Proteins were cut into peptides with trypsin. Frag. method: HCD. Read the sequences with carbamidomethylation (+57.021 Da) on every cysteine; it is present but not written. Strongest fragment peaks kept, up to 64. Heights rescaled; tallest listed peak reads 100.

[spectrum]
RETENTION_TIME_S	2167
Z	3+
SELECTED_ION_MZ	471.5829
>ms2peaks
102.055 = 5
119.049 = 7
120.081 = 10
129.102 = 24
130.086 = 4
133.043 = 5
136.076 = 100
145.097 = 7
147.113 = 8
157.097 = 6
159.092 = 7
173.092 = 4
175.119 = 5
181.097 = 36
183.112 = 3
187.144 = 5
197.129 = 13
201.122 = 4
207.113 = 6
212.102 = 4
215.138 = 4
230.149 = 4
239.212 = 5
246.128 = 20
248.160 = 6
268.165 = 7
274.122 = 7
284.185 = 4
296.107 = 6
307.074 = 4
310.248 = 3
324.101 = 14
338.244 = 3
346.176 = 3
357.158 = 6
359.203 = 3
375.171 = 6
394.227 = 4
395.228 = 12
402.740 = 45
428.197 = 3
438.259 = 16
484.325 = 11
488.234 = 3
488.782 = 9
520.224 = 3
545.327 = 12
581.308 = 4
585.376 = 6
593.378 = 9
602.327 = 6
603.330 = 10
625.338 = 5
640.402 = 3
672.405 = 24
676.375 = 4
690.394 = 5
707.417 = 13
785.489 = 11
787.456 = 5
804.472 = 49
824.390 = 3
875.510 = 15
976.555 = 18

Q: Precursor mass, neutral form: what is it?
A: By the relation M = (m/z − 1.00728) × 3, M is 1411.727 Da.

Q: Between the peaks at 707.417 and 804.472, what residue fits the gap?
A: gap=97.055; residue=proline (P); residue mass=97.053

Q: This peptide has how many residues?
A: Residues: 11.

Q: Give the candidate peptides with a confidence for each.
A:
- YCLTAPNYR[Methyl]LK (prob. 0.99)

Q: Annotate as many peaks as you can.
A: 147.113 [y1]; 593.378 [y4]; 707.417 [y5]; 804.472 [y6]; 402.740 [y6++]; 875.510 [y7]; 438.259 [y7++]; 976.555 [y8]; 488.782 [y8++]; 545.327 [y9++]; 625.338 [y10++]; 324.101 [b2]; 129.102 [y1-H2O]; 130.086 [y1-NH3]; 690.394 [y5-NH3]; 394.227 [y6-NH3++]; 520.224 [b4-H2O]; 296.107 [a2]; 145.097 [int(TA-CO)]; 173.092 [int(TA)]; 187.144 [int(LT-CO)]; 197.129 [int(LT-H2O)]; 212.102 [int(PN)]; 215.138 [int(LT)]; 246.128 [int(CL-CO)]; 274.122 [int(CL)]; 357.158 [int(CLT-H2O)]; 375.171 [int(CLT)]; 133.043 [C(cam) immonium]; 136.076 [Y immonium]

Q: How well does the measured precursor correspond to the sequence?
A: The computed m/z is 471.5833; the error is therefore -0.9 ppm.

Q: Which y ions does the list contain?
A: y1, y4, y5, y6, y7, y8, y9 and y10.